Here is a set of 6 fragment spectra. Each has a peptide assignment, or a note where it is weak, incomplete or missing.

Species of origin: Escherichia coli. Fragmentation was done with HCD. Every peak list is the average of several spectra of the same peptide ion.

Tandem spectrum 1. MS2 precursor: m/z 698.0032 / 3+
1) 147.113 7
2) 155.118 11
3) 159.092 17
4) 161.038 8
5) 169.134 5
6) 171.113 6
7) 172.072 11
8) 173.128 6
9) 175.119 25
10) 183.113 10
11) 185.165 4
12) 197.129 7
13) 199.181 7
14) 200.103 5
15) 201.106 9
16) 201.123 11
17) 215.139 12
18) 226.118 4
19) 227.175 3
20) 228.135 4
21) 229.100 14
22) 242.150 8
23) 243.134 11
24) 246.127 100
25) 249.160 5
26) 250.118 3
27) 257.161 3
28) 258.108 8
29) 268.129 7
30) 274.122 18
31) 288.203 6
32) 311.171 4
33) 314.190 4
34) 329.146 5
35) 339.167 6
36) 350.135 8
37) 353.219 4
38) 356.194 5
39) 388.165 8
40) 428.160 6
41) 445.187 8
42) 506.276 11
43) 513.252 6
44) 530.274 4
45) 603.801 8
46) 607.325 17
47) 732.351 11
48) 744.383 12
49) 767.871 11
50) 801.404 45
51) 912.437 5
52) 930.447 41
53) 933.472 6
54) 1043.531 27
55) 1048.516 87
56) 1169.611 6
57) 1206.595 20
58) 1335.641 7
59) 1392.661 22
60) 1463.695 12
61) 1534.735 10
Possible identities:
1) C(cam)LNGLAAGEYLEGHTSMIR (0.99)
Elemental formula: C88H142N26O29S2
Intensity explained: 66%
Protein match: Gamma-aminobutyraldehyde dehydrogenase (patD, P77674)
Protein positions: 117-135
Assigned peaks:
1) 147.113 7 (?)
2) 155.118 11 (?)
3) 159.092 17 (?)
4) 161.038 8 (?)
5) 169.134 5 (?)
6) 171.113 6 (int(GL))
7) 172.072 11 (int(NG))
8) 173.128 6 (?)
9) 175.119 25 (y1)
10) 183.113 10 (?)
11) 185.165 4 (?)
12) 197.129 7 (?)
13) 199.181 7 (?)
14) 200.103 5 (int(AAG))
15) 201.106 9 (?)
16) 201.123 11 (?)
17) 215.139 12 (int(LE-CO))
18) 226.118 4 (?)
19) 227.175 3 (?)
20) 228.135 4 (int(LN))
21) 229.100 14 (?)
22) 242.150 8 (int(GLA))
23) 243.134 11 (int(LE))
24) 246.127 100 (a2)
25) 249.160 5 (?)
26) 250.118 3 (?)
27) 257.161 3 (?)
28) 258.108 8 (int(AGE))
29) 268.129 7 (?)
30) 274.122 18 (b2)
31) 288.203 6 (y2)
32) 311.171 4 (?)
33) 314.190 4 (?)
34) 329.146 5 (int(AAGE))
35) 339.167 6 (?)
36) 350.135 8 (int(GEY))
37) 353.219 4 (?)
38) 356.194 5 (int(NGLA))
39) 388.165 8 (b3)
40) 428.160 6 (b4-NH3)
41) 445.187 8 (b4)
42) 506.276 11 (y4)
43) 513.252 6 (?)
44) 530.274 4 (?)
45) 603.801 8 (y10++)
46) 607.325 17 (y5)
47) 732.351 11 (y13++)
48) 744.383 12 (y6)
49) 767.871 11 (y14++)
50) 801.404 45 (y7)
51) 912.437 5 (y8-H2O)
52) 930.447 41 (y8)
53) 933.472 6 (?)
54) 1043.531 27 (y9)
55) 1048.516 87 (?)
56) 1169.611 6 (?)
57) 1206.595 20 (y10)
58) 1335.641 7 (y11)
59) 1392.661 22 (y12)
60) 1463.695 12 (y13)
61) 1534.735 10 (y14)

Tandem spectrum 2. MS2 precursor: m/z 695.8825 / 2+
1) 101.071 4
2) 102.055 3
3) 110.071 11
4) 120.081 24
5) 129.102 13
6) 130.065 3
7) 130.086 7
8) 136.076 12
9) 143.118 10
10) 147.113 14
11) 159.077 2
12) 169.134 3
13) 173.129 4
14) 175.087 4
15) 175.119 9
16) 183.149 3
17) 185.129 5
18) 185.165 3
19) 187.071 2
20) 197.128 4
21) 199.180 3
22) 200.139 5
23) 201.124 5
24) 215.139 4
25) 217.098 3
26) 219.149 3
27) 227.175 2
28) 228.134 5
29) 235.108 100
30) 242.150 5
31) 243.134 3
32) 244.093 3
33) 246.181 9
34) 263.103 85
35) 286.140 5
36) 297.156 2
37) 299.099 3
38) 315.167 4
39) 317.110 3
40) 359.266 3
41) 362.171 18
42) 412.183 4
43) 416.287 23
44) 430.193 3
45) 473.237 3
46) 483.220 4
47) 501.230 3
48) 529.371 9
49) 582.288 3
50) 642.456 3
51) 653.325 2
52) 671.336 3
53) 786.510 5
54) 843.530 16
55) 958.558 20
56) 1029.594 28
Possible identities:
1) DFVADGGSLIGLVK (0.99)
Elemental formula: C63H103N15O20
Intensity explained: 75%
Protein match: Putative glutamate--cysteine ligase 2 (ybdK, P77213)
Protein positions: 350-363
Assigned peaks:
1) 101.071 4 (?)
2) 102.055 3 (?)
3) 110.071 11 (?)
4) 120.081 24 (immonium F)
5) 129.102 13 (y1-H2O)
6) 130.065 3 (?)
7) 130.086 7 (y1-NH3)
8) 136.076 12 (?)
9) 143.118 10 (?)
10) 147.113 14 (y1)
11) 159.077 2 (int(AD-CO))
12) 169.134 3 (?)
13) 173.129 4 (int(SL-CO))
14) 175.087 4 (?)
15) 175.119 9 (?)
16) 183.149 3 (?)
17) 185.129 5 (?)
18) 185.165 3 (?)
19) 187.071 2 (int(AD))
20) 197.128 4 (?)
21) 199.180 3 (int(LI-CO))
22) 200.139 5 (?)
23) 201.124 5 (int(SL))
24) 215.139 4 (?)
25) 217.098 3 (?)
26) 219.149 3 (?)
27) 227.175 2 (int(LI))
28) 228.134 5 (?)
29) 235.108 100 (a2)
30) 242.150 5 (?)
31) 243.134 3 (?)
32) 244.093 3 (int(ADG))
33) 246.181 9 (y2)
34) 263.103 85 (b2)
35) 286.140 5 (int(VAD))
36) 297.156 2 (?)
37) 299.099 3 (?)
38) 315.167 4 (int(GGSL))
39) 317.110 3 (int(DGGS))
40) 359.266 3 (y3)
41) 362.171 18 (b3)
42) 412.183 4 (?)
43) 416.287 23 (y4)
44) 430.193 3 (?)
45) 473.237 3 (?)
46) 483.220 4 (?)
47) 501.230 3 (?)
48) 529.371 9 (y5)
49) 582.288 3 (?)
50) 642.456 3 (y6)
51) 653.325 2 (?)
52) 671.336 3 (?)
53) 786.510 5 (y8)
54) 843.530 16 (y9)
55) 958.558 20 (y10)
56) 1029.594 28 (y11)

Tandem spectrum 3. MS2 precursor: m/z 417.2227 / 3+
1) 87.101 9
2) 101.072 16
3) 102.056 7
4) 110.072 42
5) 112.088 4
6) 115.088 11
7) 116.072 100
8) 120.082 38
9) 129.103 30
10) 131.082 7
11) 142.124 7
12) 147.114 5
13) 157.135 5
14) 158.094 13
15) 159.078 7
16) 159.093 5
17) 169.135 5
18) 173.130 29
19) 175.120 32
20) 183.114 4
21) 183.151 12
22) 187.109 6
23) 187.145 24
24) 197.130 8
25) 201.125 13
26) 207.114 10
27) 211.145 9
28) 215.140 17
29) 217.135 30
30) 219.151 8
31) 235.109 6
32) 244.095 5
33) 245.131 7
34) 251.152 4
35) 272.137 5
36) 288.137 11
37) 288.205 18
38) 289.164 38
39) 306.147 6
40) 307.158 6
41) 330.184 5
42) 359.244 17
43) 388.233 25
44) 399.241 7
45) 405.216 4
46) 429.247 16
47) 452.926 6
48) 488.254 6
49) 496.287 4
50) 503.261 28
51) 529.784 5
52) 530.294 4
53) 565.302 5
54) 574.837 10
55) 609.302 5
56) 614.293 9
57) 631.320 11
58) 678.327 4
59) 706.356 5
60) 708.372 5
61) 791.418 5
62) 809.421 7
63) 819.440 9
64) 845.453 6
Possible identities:
1) ASFVTLQDVGGR (0.99)
Elemental formula: C54H88N16O18
Intensity explained: 33%
Assigned peaks:
1) 87.101 9 (?)
2) 101.072 16 (immonium Q)
3) 102.056 7 (?)
4) 110.072 42 (?)
5) 112.088 4 (immonium R-NH3)
6) 115.088 11 (?)
7) 116.072 100 (?)
8) 120.082 38 (immonium F)
9) 129.103 30 (?)
10) 131.082 7 (a2)
11) 142.124 7 (?)
12) 147.114 5 (?)
13) 157.135 5 (?)
14) 158.094 13 (y1-NH3)
15) 159.078 7 (b2)
16) 159.093 5 (?)
17) 169.135 5 (?)
18) 173.130 29 (?)
19) 175.120 32 (y1)
20) 183.114 4 (?)
21) 183.151 12 (?)
22) 187.109 6 (?)
23) 187.145 24 (?)
24) 197.130 8 (?)
25) 201.125 13 (?)
26) 207.114 10 (?)
27) 211.145 9 (?)
28) 215.140 17 (?)
29) 217.135 30 (?)
30) 219.151 8 (?)
31) 235.109 6 (?)
32) 244.095 5 (?)
33) 245.131 7 (?)
34) 251.152 4 (?)
35) 272.137 5 (y3-NH3)
36) 288.137 11 (b3-H2O)
37) 288.205 18 (?)
38) 289.164 38 (y3)
39) 306.147 6 (b3)
40) 307.158 6 (y6-H2O++)
41) 330.184 5 (?)
42) 359.244 17 (?)
43) 388.233 25 (y4)
44) 399.241 7 (?)
45) 405.216 4 (b4)
46) 429.247 16 (?)
47) 452.926 6 (?)
48) 488.254 6 (b5-H2O)
49) 496.287 4 (?)
50) 503.261 28 (y5)
51) 529.784 5 (?)
52) 530.294 4 (?)
53) 565.302 5 (?)
54) 574.837 10 (?)
55) 609.302 5 (?)
56) 614.293 9 (y6-NH3)
57) 631.320 11 (y6)
58) 678.327 4 (?)
59) 706.356 5 (?)
60) 708.372 5 (?)
61) 791.418 5 (?)
62) 809.421 7 (?)
63) 819.440 9 (?)
64) 845.453 6 (y8)

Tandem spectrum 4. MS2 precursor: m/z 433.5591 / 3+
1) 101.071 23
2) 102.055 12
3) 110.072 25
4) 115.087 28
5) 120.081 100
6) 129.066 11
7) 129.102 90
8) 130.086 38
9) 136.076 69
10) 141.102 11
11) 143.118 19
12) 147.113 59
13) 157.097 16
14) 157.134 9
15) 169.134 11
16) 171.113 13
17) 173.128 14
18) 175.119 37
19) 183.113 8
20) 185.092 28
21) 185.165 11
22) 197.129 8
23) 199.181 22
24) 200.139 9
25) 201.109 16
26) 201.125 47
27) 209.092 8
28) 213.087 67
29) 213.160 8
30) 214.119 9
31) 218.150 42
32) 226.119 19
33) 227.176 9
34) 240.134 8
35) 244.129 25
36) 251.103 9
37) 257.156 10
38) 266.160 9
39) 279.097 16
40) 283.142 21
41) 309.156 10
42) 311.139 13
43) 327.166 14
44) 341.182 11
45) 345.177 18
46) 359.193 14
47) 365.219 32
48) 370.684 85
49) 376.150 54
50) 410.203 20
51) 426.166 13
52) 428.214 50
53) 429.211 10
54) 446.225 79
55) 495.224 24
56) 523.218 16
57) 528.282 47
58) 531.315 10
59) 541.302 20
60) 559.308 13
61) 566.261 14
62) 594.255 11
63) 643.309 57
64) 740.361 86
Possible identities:
1) DKTTIPDYFAK (0.99)
Elemental formula: C60H91N13O19
Intensity explained: 74%
Protein match: Alpha-D-glucose 1-phosphate phosphatase YihX (yihX, P0A8Y3)
Protein positions: 186-196
Assigned peaks:
1) 101.071 23 (?)
2) 102.055 12 (?)
3) 110.072 25 (?)
4) 115.087 28 (?)
5) 120.081 100 (immonium F)
6) 129.066 11 (?)
7) 129.102 90 (y1-H2O)
8) 130.086 38 (y1-NH3)
9) 136.076 69 (immonium Y)
10) 141.102 11 (?)
11) 143.118 19 (?)
12) 147.113 59 (y1)
13) 157.097 16 (?)
14) 157.134 9 (?)
15) 169.134 11 (?)
16) 171.113 13 (?)
17) 173.128 14 (?)
18) 175.119 37 (?)
19) 183.113 8 (y3++)
20) 185.092 28 (int(PD-CO))
21) 185.165 11 (?)
22) 197.129 8 (?)
23) 199.181 22 (?)
24) 200.139 9 (y2-H2O)
25) 201.109 16 (?)
26) 201.125 47 (y2-NH3)
27) 209.092 8 (?)
28) 213.087 67 (int(PD))
29) 213.160 8 (?)
30) 214.119 9 (?)
31) 218.150 42 (y2)
32) 226.119 19 (b2-H2O)
33) 227.176 9 (?)
34) 240.134 8 (?)
35) 244.129 25 (b2)
36) 251.103 9 (int(DY-CO))
37) 257.156 10 (?)
38) 266.160 9 (?)
39) 279.097 16 (int(DY))
40) 283.142 21 (int(YF-CO))
41) 309.156 10 (?)
42) 311.139 13 (int(YF))
43) 327.166 14 (b3-H2O)
44) 341.182 11 (?)
45) 345.177 18 (b3)
46) 359.193 14 (?)
47) 365.219 32 (y3)
48) 370.684 85 (y6++)
49) 376.150 54 (int(PDY))
50) 410.203 20 (?)
51) 426.166 13 (int(DYF))
52) 428.214 50 (b4-H2O)
53) 429.211 10 (b4-H2O 13C)
54) 446.225 79 (b4)
55) 495.224 24 (?)
56) 523.218 16 (int(PDYF))
57) 528.282 47 (y4)
58) 531.315 10 (a5)
59) 541.302 20 (b5-H2O)
60) 559.308 13 (b5)
61) 566.261 14 (?)
62) 594.255 11 (int(PDYFA))
63) 643.309 57 (y5)
64) 740.361 86 (y6)

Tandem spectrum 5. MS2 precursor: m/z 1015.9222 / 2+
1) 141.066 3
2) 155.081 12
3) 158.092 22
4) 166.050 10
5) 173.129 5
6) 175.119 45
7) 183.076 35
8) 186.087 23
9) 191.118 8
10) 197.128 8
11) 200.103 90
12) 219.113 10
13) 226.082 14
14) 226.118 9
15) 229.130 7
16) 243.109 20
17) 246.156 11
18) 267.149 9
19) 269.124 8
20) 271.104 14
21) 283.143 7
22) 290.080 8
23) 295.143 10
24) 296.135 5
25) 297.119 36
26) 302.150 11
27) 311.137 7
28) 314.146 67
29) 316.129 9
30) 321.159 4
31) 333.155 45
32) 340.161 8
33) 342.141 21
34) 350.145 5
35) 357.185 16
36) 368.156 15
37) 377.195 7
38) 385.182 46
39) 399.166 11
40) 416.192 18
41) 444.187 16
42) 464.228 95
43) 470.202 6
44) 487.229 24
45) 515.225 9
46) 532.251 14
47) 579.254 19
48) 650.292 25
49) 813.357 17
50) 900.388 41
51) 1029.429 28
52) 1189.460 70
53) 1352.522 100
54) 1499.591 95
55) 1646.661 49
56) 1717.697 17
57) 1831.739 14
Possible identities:
1) AQNAFFYC(cam)ESYADSMAR (0.99)
Elemental formula: C88H123N23O29S2
Intensity explained: 83%
Protein match: DNA adenine methylase (dam, P0AEE8)
Protein positions: 155-171
Assigned peaks:
1) 141.066 3 (?)
2) 155.081 12 (?)
3) 158.092 22 (y1-NH3)
4) 166.050 10 (?)
5) 173.129 5 (?)
6) 175.119 45 (y1)
7) 183.076 35 (b2-NH3)
8) 186.087 23 (int(NA))
9) 191.118 8 (int(AF-CO))
10) 197.128 8 (?)
11) 200.103 90 (b2)
12) 219.113 10 (int(AF))
13) 226.082 14 (?)
14) 226.118 9 (?)
15) 229.130 7 (y2-NH3)
16) 243.109 20 (int(QN))
17) 246.156 11 (y2)
18) 267.149 9 (int(FF-CO))
19) 269.124 8 (?)
20) 271.104 14 (?)
21) 283.143 7 (int(FY-CO))
22) 290.080 8 (int(C(cam)E))
23) 295.143 10 (int(FF))
24) 296.135 5 (b3-H2O)
25) 297.119 36 (b3-NH3)
26) 302.150 11 (?)
27) 311.137 7 (int(FY))
28) 314.146 67 (b3)
29) 316.129 9 (?)
30) 321.159 4 (?)
31) 333.155 45 (int(NAF))
32) 340.161 8 (?)
33) 342.141 21 (?)
34) 350.145 5 (?)
35) 357.185 16 (a4)
36) 368.156 15 (b4-NH3)
37) 377.195 7 (y3)
38) 385.182 46 (b4)
39) 399.166 11 (?)
40) 416.192 18 (?)
41) 444.187 16 (?)
42) 464.228 95 (y4)
43) 470.202 6 (?)
44) 487.229 24 (?)
45) 515.225 9 (?)
46) 532.251 14 (b5)
47) 579.254 19 (y5)
48) 650.292 25 (y6)
49) 813.357 17 (y7)
50) 900.388 41 (y8)
51) 1029.429 28 (y9)
52) 1189.460 70 (y10)
53) 1352.522 100 (y11)
54) 1499.591 95 (y12)
55) 1646.661 49 (y13)
56) 1717.697 17 (y14)
57) 1831.739 14 (y15)

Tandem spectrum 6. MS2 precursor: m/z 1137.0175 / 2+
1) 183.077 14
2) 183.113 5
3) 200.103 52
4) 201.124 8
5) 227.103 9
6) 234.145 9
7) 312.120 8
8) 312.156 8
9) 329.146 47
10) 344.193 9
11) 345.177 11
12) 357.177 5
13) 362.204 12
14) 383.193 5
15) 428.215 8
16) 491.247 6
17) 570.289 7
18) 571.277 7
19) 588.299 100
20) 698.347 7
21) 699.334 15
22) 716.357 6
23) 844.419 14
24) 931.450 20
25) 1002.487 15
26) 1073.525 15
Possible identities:
1) AQEVTADN(deam)NQQAASGAQPEQSK (0.50)
2) AQEVTADNN(deam)QQAASGAQPEQSK (0.50)
The site of the modification is ambiguous.
Protein match: Multidrug efflux pump subunit AcrA (acrA, P0AE06)
Protein positions: 375-396
Assigned peaks for the leading candidate:
1) 183.077 14 (b2-NH3)
2) 183.113 5 (int(VT-H2O))
3) 200.103 52 (b2)
4) 201.124 8 (int(VT))
5) 227.103 9 (int(PE))
6) 234.145 9 (y2)
7) 312.120 8 (b3-NH3)
8) 312.156 8 (?)
9) 329.146 47 (b3)
10) 344.193 9 (y3-H2O)
11) 345.177 11 (y3-NH3)
12) 357.177 5 (int(QEV))
13) 362.204 12 (y3)
14) 383.193 5 (?)
15) 428.215 8 (b4)
16) 491.247 6 (y4)
17) 570.289 7 (y5-H2O)
18) 571.277 7 (y5-NH3)
19) 588.299 100 (y5)
20) 698.347 7 (y6-H2O)
21) 699.334 15 (y6-NH3)
22) 716.357 6 (y6)
23) 844.419 14 (y8)
24) 931.450 20 (y9)
25) 1002.487 15 (y10)
26) 1073.525 15 (y11)